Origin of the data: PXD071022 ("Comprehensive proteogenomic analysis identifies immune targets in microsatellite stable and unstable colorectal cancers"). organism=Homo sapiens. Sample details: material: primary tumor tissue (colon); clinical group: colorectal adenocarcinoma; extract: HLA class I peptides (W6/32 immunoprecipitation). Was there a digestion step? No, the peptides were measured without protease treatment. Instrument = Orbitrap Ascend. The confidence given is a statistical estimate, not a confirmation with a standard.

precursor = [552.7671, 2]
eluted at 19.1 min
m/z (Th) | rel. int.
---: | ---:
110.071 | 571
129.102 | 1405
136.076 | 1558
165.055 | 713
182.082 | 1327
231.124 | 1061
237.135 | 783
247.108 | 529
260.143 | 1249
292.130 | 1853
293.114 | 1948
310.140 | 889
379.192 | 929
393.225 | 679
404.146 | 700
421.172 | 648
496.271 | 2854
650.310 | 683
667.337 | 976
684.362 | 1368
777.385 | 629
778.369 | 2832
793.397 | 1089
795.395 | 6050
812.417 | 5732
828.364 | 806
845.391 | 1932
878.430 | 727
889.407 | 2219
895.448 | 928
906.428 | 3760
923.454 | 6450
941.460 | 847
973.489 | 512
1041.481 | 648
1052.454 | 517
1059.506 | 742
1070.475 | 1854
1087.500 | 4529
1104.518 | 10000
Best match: MKHVGNQQY
How sure: 0.99
Other candidates: none found
Modified residues: none
Calculated monoisotopic mass: 1103.5182 Da
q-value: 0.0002
Source protein: Filamin-B (FLNB, O75369)
Organism: Homo sapiens
Measured neutral mass: 1103.520 Da
Order not shown by the fragments: H3-V4, G5-N6
Interpreted peaks:
* 923.45 = b8
* 795.40 = b7
* 906.43 = b8-NH3
* 496.27 = b4
* 778.37 = b7-NH3
* 293.11 = y2-NH3
* 845.39 = y7
* 292.13 = y2-H2O
* 136.08 = Imm-Y
* 182.08 = y1
* 260.14 = b2
* 667.34 = b6
* 379.19 = b3-H2O
* 310.14 = y2
* 828.36 = y7-NH3
* 237.14 = int HV
* 650.31 = b6-NH3
* 421.17 = y3-NH3
* 777.39 = b7-H2O
* 110.07 = Imm-H
* 973.49 = y8